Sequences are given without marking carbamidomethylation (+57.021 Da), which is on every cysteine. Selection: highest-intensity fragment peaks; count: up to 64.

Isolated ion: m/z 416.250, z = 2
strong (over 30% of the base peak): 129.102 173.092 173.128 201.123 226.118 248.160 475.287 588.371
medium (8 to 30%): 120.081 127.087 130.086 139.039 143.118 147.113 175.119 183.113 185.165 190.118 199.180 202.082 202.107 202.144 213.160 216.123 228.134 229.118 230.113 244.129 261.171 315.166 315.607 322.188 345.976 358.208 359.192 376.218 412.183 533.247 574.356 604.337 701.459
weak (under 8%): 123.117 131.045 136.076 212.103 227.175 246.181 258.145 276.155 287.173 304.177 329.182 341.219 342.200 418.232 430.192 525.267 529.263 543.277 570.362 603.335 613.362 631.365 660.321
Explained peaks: 147.113 -> y1 | 248.160 -> y2 | 376.218 -> y3 | 475.287 -> y4 | 588.371 -> y5 | 701.459 -> y6 | 131.045 -> b1 | 244.129 -> b2 | 129.102 -> y1-18 | 130.086 -> y1-17 | 358.208 -> y3-18 | 359.192 -> y3-17 | 570.362 -> y5-18 | 226.118 -> b2-18 | 329.182 -> int(VQT) | 341.219 -> int(LVQ)
Top candidate: (+43.01)-SLLVQTK (prob. 90%)
Mods: carbamylation on the N-terminus
Elemental formula: C36H66N10O12
Intensity explained: 41%
Cleavages seen: 6 of 6
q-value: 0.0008
From protein: Large ribosomal subunit protein uL3 (RPL3, P39023)
Residues: 350-356
Species: Homo sapiens

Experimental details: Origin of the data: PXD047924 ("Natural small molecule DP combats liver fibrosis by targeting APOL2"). Taxonomy: Homo sapiens. Sample details: strain: LX-2; material: hepatic stellate cells (live-cell labeling); comparison: 10 µM DP-PT probe versus no-probe control. The digesting enzyme was trypsin. These are HCD spectra acquired on Q Exactive.